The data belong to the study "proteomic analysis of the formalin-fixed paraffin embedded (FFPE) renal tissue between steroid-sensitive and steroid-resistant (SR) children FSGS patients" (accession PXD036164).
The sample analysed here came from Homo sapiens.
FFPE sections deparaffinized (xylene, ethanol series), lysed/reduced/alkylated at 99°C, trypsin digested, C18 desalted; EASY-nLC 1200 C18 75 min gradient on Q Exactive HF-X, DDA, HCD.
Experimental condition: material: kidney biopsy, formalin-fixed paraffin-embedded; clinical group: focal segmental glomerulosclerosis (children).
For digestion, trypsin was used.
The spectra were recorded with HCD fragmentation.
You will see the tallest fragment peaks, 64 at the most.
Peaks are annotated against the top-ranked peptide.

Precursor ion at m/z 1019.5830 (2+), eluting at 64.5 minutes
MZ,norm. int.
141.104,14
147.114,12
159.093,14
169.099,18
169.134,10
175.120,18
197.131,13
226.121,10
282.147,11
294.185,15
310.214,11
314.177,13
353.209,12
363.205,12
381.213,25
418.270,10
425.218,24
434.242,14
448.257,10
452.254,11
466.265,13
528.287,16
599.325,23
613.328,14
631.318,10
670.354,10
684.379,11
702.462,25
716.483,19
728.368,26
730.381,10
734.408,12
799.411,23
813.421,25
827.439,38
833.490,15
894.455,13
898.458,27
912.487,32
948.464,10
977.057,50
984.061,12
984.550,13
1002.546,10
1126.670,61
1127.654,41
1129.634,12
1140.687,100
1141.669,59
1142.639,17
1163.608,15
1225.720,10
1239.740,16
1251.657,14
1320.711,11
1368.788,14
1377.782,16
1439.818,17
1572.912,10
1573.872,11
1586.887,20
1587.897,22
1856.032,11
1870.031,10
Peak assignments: 147.114 y1 | 294.185 y2 | 702.462 y6 | 1126.670 y10 | 1225.720 y11 | 1368.788 y12 | 1439.818 y13 | 1586.887 y14 | 1870.031 y17 | 984.061 y18^2+ | 169.099 b2 | 452.254 b5 | 599.325 b6 | 670.354 b7 | 813.421 b8 | 912.487 b9 | 434.242 b5-18 | 141.104 a2 | 282.147 int(PPS) | 310.214 int(PVL) | 381.213 int(PPSV) | 425.218 int(PQAQ) | 528.287 int(PPSVF) | 1587.897 y14 13C
Interpretation: APPSVFAE[+14.0157]VPQAQPVLVFK
Estimated probability: 85%
Runners-up: -
Mods: methylation on E8 | Monoisotopic mass: 2037.1299 Da | Error: +10.6 ppm | Explained intensity: 37% | Cleavages seen: 10 of 18 | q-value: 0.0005 | Taxon: Homo sapiens | Observed mass: 2037.151 Da